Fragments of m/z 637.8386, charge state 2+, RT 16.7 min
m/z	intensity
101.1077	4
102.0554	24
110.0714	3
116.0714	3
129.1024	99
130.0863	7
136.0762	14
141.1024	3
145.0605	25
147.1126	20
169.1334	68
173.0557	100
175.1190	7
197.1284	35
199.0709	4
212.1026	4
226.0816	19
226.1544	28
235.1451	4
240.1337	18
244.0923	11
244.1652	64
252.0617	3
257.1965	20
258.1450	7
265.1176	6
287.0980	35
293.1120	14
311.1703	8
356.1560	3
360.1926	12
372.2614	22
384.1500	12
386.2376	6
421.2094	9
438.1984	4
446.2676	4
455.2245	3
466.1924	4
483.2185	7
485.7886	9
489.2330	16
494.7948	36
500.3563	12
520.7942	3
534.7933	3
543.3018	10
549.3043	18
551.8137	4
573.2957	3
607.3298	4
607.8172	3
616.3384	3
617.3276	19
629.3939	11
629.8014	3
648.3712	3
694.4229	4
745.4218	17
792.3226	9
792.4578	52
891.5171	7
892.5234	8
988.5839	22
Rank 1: [Carbamyl]-ENPVYEKKPK
P(correct): 99%
Modified residues: carbamylation on the N-terminus
Theoretical neutral mass: 1273.6667 Da
Mass error: -3.1 ppm
From protein: Large ribosomal subunit protein uL18 (RPL5, P46777)
Residues the ladder does not order: none
Peak labels:
imm K	101.1077
imm E	102.0554
y1-H2O	129.1024
y1-NH3	130.0863
imm Y	136.0762
a1	145.0605
y1	147.1126
int(PV-CO)	169.1334
b1	173.0557
int(PV)	197.1284
int(NP)	212.1026
y2-H2O	226.1544
int(EK-H2O)	240.1337
y2	244.1652
int(KK)	257.1965
int(EK)	258.1450
int(YE-CO)	265.1176
b2	287.0980
int(YE)	293.1120
int(NPV)	311.1703
a3	356.1560
int(PVY)	360.1926
y3	372.2614
b3	384.1500
int(EKK)	386.2376
int(YEK)	421.2094
y7++	446.2676
a4	455.2245
b4-NH3	466.1924
b4	483.2185
y8-H2O++	485.7886
int(PVYE)	489.2330
y8++	494.7948
y4	500.3563
y9-NH3++	543.3018
int(YEKK)	549.3043
y9++	551.8137
int(PVYEK)	617.3276
y5	629.3939
int(PVYEKK)	745.4218
y6	792.4578
y7	891.5171
y7 M+1	892.5234
y8	988.5839

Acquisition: The sample was taken from Homo sapiens. Experimental condition: material: lung tissue; clinical group: lung squamous cell carcinoma tumor; method: label-free LC-MS/MS, Q Exactive, basic reversed-phase fractionation; fraction: bRPLC fraction 11. Digest: trypsin. Ions fragmented via HCD.